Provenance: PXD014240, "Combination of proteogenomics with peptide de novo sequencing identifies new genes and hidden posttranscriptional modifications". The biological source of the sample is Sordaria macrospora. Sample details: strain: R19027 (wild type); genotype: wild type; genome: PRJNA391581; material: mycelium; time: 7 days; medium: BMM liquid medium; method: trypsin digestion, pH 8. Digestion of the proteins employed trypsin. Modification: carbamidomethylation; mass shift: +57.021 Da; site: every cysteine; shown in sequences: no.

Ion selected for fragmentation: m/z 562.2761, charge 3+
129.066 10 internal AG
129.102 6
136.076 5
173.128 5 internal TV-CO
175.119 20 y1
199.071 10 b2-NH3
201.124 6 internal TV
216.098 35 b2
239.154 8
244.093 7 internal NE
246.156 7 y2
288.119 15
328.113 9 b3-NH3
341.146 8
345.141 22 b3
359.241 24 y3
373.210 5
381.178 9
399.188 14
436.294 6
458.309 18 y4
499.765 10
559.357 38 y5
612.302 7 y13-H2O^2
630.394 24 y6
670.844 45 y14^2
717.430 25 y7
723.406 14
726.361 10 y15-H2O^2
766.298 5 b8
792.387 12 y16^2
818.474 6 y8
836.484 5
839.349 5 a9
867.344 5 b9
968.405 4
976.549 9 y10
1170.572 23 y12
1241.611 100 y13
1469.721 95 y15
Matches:
1. TNEVAGDGTTSATVLAR with a sodium ion in place of a proton (+21.982 Da); the site is not settled | 90%
Source protein: Heat shock protein 60 (SMACR_02337, A0A8S8ZTK5) | Measured neutral mass: 1683.806 Da